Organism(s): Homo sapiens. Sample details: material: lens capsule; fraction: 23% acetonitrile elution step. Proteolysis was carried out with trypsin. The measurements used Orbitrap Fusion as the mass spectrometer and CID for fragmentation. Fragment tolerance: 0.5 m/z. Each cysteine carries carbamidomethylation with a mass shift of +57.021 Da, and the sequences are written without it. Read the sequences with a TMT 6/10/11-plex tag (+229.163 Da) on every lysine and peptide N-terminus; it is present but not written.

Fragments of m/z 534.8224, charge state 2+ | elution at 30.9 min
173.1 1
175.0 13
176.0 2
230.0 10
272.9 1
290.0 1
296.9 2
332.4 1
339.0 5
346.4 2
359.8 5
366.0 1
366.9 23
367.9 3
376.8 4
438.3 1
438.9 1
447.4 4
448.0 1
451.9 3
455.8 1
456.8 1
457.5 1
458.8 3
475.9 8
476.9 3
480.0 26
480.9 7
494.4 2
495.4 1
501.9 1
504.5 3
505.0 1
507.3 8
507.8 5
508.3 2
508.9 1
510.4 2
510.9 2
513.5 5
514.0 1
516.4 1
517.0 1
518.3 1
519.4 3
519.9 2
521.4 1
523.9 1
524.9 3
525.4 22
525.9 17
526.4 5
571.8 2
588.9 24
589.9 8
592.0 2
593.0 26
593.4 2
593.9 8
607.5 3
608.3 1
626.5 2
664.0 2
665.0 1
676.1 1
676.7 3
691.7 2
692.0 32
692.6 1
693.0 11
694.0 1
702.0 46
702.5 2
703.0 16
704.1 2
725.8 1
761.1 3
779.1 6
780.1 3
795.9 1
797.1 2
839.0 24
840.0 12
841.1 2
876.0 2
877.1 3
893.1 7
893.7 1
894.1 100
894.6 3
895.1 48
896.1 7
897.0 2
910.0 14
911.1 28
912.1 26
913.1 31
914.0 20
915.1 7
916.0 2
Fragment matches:
175.0 y1
376.8 y3
475.9 y4
588.9 y5
702.0 y6
366.9 b1
480.0 b2
593.0 b3
692.0 b4
779.1 b5
894.1 b6
359.8 y3-NH3
458.8 y4-NH3
761.1 b5-H2O
876.0 b6-H2O
339.0 a1
451.9 a2
525.4 precursor-H2O(2+)
367.9 b1 M+1
476.9 y4 M+1
480.9 b2 M+1
589.9 y5 M+1
780.1 b5 M+1
Proposed peptide: HILVSDR [95%]
Modifications: only the fixed ones
Intensity explained: 48%
Backbone bonds with an ion: 6 of 6
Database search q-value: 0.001
Protein match: Carbohydrate sulfotransferase 14 (CHST14, Q8NCH0)
Protein positions: 140-146